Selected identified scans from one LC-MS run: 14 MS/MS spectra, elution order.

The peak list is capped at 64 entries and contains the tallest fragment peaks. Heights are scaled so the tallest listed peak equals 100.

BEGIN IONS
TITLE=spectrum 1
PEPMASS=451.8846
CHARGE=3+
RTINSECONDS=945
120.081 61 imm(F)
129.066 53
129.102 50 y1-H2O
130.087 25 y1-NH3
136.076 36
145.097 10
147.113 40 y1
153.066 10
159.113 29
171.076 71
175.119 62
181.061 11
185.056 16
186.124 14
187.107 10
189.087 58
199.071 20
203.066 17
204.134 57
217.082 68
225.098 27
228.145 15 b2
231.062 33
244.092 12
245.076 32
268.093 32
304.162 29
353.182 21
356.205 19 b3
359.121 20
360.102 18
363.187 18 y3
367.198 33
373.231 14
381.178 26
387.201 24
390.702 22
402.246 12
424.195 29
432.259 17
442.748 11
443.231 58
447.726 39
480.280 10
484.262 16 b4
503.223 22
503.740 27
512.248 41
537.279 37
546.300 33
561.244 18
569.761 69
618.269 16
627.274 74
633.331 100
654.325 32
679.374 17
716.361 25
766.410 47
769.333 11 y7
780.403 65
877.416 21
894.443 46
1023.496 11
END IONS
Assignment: RAQQTDGSFTDK - probable, 90%
Share of listed intensity explained: 13%
Apparently also in the isolation window: HSAQLYGK/2 at m/z 452.24, with 204.13 (y2), 225.10 (b2), 367.20 (y3), 424.20 (b4), 480.28 (y4), 537.28 (b5), 679.37 (y6), 766.41 (y7)

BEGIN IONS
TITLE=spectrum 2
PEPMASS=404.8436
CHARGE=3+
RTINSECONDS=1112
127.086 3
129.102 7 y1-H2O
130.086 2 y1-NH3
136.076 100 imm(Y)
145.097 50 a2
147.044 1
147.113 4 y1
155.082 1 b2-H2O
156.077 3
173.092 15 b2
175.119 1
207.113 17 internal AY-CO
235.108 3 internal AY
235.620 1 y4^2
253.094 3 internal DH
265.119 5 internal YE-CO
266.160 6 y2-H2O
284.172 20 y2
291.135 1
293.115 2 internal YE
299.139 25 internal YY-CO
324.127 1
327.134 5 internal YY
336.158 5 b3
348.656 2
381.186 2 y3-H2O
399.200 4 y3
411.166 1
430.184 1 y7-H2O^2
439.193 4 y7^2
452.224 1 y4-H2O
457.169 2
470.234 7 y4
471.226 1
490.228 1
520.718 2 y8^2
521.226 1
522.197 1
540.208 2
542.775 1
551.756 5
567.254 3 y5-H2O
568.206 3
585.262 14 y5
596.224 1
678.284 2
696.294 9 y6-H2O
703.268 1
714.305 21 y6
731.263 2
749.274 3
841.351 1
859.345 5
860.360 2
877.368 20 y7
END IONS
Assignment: TAYYEDADHK - secure, 99%
Share of listed intensity explained: 88% | Protein: Alpha-2-macroglobulin (LOC127362165, A0A8P4G730)

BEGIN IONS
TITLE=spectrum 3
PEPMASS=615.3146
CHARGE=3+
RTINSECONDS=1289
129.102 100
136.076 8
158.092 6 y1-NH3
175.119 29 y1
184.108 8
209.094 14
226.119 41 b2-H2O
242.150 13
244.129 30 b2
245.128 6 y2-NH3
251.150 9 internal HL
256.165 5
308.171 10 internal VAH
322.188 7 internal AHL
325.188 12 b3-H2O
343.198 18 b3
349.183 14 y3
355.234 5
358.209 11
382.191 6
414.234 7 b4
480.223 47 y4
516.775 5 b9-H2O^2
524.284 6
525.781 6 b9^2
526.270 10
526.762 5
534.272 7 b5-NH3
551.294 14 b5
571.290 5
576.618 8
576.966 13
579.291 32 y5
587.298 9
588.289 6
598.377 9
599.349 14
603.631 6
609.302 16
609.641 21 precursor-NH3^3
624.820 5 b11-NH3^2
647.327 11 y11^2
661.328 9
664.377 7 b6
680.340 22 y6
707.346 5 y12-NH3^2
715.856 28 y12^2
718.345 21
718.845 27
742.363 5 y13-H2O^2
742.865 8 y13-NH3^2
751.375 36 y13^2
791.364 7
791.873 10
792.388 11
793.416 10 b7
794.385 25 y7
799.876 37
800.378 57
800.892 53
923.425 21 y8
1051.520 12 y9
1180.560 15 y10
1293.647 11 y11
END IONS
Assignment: DKVAHLEKENTVMSSR - secure, 99%
Share of listed intensity explained: 52% | Protein: C1q domain-containing protein (LOC127369262, A0A8C4H1B5)

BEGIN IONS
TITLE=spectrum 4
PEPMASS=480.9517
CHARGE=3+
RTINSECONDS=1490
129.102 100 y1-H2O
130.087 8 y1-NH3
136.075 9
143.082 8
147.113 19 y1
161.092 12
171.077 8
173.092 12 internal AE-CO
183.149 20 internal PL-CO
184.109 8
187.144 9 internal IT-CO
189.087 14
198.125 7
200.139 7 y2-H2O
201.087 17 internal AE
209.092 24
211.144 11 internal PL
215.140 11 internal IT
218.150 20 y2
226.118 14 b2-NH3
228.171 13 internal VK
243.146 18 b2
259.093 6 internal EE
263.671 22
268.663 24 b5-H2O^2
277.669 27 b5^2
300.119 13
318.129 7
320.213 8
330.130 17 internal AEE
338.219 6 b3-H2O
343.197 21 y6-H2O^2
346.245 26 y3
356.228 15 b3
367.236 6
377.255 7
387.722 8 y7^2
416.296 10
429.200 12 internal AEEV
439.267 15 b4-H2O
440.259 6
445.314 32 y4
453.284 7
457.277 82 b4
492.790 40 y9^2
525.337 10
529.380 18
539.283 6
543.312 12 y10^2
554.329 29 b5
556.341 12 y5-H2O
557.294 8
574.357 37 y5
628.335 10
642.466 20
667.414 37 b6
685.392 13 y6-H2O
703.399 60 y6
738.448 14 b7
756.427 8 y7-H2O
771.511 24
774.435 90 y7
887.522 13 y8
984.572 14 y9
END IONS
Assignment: NKITPLAEEVKAK - secure, 99%
Share of listed intensity explained: 78% | Protein: Apolipoprotein A-I (LOC127362115, A0A8P4GDQ8)

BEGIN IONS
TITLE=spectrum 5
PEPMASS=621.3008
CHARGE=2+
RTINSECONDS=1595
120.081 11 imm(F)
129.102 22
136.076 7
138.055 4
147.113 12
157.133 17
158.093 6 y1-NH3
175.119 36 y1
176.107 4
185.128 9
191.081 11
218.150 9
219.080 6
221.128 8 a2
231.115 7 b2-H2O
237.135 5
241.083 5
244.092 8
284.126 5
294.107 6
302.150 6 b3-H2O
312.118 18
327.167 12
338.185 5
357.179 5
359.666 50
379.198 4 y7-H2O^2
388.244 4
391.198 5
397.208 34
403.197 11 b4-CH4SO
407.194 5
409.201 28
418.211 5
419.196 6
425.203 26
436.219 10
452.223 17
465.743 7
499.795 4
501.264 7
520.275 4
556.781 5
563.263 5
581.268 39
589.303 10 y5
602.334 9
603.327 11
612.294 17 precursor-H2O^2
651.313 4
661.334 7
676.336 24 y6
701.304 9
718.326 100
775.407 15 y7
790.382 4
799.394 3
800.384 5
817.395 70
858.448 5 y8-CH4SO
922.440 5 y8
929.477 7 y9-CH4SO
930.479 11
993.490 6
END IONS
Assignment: FTAM(ox)VSTQANR - secure, 99%
Share of listed intensity explained: 21%

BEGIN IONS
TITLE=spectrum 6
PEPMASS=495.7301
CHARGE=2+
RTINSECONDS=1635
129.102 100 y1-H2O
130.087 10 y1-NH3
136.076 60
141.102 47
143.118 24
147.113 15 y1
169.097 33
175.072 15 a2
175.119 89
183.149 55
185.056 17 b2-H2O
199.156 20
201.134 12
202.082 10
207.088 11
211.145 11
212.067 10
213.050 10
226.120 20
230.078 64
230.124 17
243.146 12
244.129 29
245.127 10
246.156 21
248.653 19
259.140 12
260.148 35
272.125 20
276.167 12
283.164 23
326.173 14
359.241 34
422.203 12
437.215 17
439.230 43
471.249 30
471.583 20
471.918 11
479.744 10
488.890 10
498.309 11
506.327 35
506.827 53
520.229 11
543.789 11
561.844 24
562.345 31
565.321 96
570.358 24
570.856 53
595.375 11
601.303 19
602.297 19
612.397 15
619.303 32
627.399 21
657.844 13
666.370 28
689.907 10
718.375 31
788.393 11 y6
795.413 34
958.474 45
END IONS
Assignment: DSDLEHFK - probable, 90%
Share of listed intensity explained: 10% | Protein: Apolipoprotein M (LOC127358085, A0A8P4G5L4)

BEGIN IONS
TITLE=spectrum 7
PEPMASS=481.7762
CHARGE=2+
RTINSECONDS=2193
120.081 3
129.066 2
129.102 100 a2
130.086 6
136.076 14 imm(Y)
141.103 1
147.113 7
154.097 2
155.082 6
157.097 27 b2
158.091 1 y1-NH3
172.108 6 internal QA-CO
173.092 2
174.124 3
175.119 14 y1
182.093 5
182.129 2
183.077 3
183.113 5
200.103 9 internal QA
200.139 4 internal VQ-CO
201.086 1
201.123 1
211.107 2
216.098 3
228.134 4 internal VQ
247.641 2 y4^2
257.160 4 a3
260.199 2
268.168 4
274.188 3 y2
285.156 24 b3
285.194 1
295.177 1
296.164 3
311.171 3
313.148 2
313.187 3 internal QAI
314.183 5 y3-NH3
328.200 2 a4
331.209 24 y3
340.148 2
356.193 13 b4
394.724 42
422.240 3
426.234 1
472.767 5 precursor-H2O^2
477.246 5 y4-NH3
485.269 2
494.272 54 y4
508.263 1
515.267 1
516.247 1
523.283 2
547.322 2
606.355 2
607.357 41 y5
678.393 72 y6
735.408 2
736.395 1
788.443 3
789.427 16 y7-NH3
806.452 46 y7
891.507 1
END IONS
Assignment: GVQAIYGVR - secure, 99%
Share of listed intensity explained: 78% | Protein: Matrix metallopeptidase 30 (mmp30, A0A8C4EDA1)

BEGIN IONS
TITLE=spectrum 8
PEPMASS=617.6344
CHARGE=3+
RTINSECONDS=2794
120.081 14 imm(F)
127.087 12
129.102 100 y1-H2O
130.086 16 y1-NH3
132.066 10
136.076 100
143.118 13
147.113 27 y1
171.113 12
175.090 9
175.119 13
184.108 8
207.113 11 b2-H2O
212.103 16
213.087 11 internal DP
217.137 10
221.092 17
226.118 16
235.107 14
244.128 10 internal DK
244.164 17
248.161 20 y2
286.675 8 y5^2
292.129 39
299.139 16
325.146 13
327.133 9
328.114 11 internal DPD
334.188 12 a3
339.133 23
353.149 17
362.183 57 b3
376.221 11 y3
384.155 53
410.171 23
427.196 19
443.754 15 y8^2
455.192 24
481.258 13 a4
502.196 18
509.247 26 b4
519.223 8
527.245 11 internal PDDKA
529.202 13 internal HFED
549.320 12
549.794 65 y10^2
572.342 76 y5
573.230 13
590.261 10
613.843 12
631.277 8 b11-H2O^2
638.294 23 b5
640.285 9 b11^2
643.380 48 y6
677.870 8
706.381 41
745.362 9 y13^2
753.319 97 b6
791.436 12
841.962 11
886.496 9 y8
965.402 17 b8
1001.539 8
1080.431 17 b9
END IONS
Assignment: (pyro)-QLHFEDPDDKAPVQTK - secure, 99%
Share of listed intensity explained: 54% | Protein: Apolipoprotein Ba (apoba, A0A8C4DSJ0)

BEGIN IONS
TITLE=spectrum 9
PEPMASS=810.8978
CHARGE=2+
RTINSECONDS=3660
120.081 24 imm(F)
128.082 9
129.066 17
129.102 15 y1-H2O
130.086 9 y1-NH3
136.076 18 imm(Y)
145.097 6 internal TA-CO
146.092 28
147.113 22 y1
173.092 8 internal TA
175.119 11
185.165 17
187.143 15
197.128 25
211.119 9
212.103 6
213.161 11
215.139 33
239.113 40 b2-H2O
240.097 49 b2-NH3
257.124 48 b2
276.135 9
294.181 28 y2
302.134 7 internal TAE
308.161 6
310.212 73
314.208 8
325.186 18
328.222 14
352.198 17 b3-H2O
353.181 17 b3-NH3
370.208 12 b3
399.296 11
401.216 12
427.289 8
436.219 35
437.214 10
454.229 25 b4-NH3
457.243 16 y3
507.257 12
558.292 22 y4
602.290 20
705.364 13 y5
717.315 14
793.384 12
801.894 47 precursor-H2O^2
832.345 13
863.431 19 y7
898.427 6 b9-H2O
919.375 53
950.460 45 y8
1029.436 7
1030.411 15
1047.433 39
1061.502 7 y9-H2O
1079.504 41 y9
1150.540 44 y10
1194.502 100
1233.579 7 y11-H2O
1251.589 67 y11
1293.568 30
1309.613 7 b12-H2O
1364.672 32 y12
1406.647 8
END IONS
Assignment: QQITAESGTFTYFK - secure, 99%
Share of listed intensity explained: 50% | Protein: Vitellogenin domain-containing protein (apobb.1, A0A8C4GX89)
Apparently also in the isolation window: LTLVFQSDDSNPER/2 at m/z 810.89, with 175.12 (y1), 215.14 (b2), 328.22 (b3), 401.22 (y3), 427.29 (b4), 602.29 (y5), 717.32 (y6), 832.35 (y7), 919.38 (y8), 1047.43 (y9), 1194.50 (y10), 1293.57 (y11), 1406.65 (y12)

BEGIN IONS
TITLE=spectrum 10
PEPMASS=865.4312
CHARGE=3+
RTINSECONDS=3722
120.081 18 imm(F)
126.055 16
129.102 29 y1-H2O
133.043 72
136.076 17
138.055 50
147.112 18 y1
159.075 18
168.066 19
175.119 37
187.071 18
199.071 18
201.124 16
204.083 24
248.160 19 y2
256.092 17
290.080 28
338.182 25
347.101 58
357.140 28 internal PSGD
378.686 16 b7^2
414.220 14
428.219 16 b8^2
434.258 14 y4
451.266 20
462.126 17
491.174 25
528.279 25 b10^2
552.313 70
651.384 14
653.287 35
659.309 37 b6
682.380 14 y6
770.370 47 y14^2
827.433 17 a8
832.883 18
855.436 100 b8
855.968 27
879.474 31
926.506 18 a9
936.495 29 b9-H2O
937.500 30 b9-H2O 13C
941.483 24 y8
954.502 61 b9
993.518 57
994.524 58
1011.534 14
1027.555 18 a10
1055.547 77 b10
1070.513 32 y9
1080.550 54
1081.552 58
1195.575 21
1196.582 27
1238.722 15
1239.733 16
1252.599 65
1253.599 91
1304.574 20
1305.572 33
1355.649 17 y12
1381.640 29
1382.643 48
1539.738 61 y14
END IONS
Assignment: RSQTEGPVVTPSGDIEMQTFSVTK - secure, 99%
Share of listed intensity explained: 37% | Protein: Anion exchange protein (A0A8C4H0F3)
Apparently also in the isolation window: DAC(cam)EGDSGGPMVTLYR/2 at m/z 864.37, with 175.12 (y1), 187.07 (b2), 338.18 (y2), 347.10 (b3), 451.27 (y3), 552.31 (y4), 651.38 (y5), 879.47 (y7), 993.52 (y9), 1080.55 (y10), 1195.58 (y11), 1252.60 (y12), 1381.64 (y13)

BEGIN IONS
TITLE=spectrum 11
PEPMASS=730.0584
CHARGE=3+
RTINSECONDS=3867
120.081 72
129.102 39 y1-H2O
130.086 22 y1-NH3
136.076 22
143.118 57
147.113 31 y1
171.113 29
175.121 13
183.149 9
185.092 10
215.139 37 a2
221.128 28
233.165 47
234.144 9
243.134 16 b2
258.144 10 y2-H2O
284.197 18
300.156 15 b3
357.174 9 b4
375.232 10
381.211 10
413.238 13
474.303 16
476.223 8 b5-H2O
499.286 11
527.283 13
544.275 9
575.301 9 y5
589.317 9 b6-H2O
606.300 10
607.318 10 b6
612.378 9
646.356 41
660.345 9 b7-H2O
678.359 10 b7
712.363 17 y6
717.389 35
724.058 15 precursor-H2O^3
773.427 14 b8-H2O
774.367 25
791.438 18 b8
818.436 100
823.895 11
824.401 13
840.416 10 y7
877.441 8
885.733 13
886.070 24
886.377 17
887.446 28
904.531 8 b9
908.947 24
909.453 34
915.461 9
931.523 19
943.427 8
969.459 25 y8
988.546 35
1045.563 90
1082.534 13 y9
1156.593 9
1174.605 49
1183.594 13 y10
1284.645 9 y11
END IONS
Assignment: EIGGHLAILTTIEQHEAVEK - secure, 99%
Share of listed intensity explained: 27% | Protein: C-type lectin domain-containing protein (LOC127366840, A0A8C4DX03)
Apparently also in the isolation window: LGIEGGITAGDVTVR/2 at m/z 729.40, with 171.11 (b2), 284.20 (b3), 375.23 (y3), 413.24 (b4), 474.30 (y4), 527.28 (b6), 646.36 (y6), 717.39 (y7), 818.44 (y8), 931.52 (y9), 988.55 (y10), 1045.56 (y11), 1174.61 (y12)

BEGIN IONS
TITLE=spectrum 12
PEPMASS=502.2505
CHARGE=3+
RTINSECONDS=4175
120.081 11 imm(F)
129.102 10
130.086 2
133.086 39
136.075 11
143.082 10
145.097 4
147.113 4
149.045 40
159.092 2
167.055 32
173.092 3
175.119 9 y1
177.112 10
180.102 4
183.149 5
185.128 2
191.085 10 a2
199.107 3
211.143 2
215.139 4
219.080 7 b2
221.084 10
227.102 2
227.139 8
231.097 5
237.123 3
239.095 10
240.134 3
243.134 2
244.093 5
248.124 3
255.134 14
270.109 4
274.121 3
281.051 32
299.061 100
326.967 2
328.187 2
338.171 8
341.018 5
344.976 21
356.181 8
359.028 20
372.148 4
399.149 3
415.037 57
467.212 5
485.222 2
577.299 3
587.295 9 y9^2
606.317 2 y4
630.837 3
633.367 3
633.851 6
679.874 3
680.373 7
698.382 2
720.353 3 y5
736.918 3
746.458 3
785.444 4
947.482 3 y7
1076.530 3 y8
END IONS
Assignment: SMLPENLNHFFR - probable, 90%
Share of listed intensity explained: 9% | Protein: Carbonic anhydrase 6 (ca6, A0A8C4I1A0)

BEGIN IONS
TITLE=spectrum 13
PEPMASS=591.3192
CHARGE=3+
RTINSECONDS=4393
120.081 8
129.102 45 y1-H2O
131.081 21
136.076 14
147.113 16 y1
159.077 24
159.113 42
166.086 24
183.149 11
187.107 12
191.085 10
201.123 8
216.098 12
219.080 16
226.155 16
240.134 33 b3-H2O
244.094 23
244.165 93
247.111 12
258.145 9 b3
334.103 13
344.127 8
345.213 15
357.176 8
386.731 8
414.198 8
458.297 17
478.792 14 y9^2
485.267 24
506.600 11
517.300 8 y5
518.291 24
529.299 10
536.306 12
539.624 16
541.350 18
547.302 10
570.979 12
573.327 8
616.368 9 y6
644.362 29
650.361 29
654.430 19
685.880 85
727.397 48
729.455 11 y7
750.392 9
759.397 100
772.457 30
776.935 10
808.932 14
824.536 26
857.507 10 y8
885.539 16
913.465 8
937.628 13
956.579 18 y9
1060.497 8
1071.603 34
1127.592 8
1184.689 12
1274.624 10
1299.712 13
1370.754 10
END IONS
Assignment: LGSSEVDQVQLVVDGVK - probable, 90%
Share of listed intensity explained: 14% | Protein: creatine kinase (ckma, A0A8C4GJ74)
Apparently also in the isolation window: ASVM(ox)ADIDALKADITPK/3 at m/z 592.31, with 159.08 (b2), 244.17 (y2), 345.21 (y3), 458.30 (y4), 573.33 (y5), 644.36 (y6), 772.46 (y7), 885.54 (y8), 1071.60 (y10), 1184.69 (y11), 1299.71 (y12), 1370.75 (y13)

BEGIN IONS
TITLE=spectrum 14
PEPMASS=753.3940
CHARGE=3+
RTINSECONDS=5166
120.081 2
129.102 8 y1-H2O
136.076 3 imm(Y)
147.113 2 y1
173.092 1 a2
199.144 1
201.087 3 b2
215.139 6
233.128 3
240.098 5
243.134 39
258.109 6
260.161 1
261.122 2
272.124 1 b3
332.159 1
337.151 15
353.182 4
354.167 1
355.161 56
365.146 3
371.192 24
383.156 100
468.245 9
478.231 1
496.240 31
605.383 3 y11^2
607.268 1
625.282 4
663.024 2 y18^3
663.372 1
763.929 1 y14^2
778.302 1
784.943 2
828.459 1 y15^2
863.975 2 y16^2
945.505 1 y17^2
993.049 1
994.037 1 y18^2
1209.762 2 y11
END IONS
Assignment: EAAPYAEAMDPEALKAVLLQK - probable, 90%
Share of listed intensity explained: 9%

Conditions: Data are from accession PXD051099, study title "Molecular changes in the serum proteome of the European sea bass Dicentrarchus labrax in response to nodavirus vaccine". The sample is from Dicentrarchus labrax. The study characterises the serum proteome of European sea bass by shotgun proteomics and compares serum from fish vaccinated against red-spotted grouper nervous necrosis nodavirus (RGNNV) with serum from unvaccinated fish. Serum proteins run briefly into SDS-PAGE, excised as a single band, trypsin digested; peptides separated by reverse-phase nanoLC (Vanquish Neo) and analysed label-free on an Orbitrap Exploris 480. Conditions of this sample: material: blood serum. The digestion used trypsin. These spectra were measured on Orbitrap Exploris 480.